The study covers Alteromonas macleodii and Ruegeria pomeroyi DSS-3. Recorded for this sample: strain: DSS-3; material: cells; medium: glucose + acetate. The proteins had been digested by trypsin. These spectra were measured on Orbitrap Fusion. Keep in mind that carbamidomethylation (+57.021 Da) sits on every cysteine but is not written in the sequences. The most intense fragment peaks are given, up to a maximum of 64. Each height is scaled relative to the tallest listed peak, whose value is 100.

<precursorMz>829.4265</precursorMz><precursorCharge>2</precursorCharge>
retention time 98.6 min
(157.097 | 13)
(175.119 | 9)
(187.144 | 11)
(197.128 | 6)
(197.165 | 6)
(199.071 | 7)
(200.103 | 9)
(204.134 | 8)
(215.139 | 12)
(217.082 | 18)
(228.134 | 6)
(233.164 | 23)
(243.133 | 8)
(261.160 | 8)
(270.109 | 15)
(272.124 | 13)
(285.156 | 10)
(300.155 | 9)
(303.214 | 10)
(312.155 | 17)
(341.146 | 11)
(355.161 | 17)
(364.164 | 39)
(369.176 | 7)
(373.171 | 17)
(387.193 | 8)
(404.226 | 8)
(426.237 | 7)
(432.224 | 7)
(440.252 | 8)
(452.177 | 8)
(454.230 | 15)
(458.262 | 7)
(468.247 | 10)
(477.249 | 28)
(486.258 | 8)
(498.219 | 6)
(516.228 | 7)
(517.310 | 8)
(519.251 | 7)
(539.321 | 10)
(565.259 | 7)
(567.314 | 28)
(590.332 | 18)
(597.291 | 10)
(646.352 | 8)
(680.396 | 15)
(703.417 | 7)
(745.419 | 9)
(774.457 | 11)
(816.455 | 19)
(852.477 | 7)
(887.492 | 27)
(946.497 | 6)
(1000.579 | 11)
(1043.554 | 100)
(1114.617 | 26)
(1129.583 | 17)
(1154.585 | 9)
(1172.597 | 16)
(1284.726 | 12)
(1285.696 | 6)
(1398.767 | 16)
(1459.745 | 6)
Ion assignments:
204.134 → y2
364.164 → y3
477.249 → y4
590.332 → y5
703.417 → y6
774.457 → y7
946.497 → y9
1043.554 → y10
1172.597 → y11
157.097 → b2
272.124 → b3
373.171 → b4
486.258 → b5
1154.585 → y11-H2O
355.161 → b4-H2O
468.247 → b5-H2O
597.291 → b6-H2O
458.262 → a5
270.109 → internal PGD
300.155 → internal DAL
341.146 → internal PGDA
454.230 → internal PGDAL
567.314 → internal PGDALL
Best candidate: GVDTLEPGDALLICGK
Confidence in the match: very strong, 99%
Matched intensity: 49%
Backbone bonds with an ion: 12 of 15
From protein: UDP-N-acetylmuramoyl-L-alanyl-D-glutamate--2,6-diaminopimelate ligase (murE, Q5LU76)
Organism: Ruegeria pomeroyi
Probable second peptide in the scan: FINGLNLAGIEVDRK/2 at m/z 829.96, with b2 261.160, y2 303.214, b4 432.224, y4 517.310, y5 646.352, y7 816.455, y8 887.492, y9 1000.579, y10 1114.617, y12 1284.726, y13 1398.767